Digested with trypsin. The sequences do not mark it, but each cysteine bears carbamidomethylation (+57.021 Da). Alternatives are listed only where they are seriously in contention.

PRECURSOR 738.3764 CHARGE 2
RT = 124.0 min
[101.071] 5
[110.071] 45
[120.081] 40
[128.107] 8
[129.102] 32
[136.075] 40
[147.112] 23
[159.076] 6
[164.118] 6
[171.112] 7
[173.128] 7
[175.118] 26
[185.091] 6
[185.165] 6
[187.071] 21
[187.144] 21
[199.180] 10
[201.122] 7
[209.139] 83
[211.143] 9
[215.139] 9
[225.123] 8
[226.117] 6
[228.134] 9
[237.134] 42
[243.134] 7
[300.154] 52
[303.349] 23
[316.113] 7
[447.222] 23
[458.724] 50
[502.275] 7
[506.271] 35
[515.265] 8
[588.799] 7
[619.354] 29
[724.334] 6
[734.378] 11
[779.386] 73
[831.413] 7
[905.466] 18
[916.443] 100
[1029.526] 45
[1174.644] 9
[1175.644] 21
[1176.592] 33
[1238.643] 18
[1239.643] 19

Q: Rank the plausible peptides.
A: DAIFLHCLPAYR
Chance of being right: 0.99

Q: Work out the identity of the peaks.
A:
- 175.118: y1
- 506.271: y4
- 619.354: y5
- 779.386: y6
- 916.443: y7
- 458.724: y7++
- 1029.526: y8
- 515.265: y8++
- 1176.592: y9
- 588.799: y9++
- 187.071: b2
- 300.154: b3
- 447.222: b4
- 159.076: a2
- 211.143: internal-LP
- 110.071: imm(H)
- 120.081: imm(F)
- 136.075: imm(Y)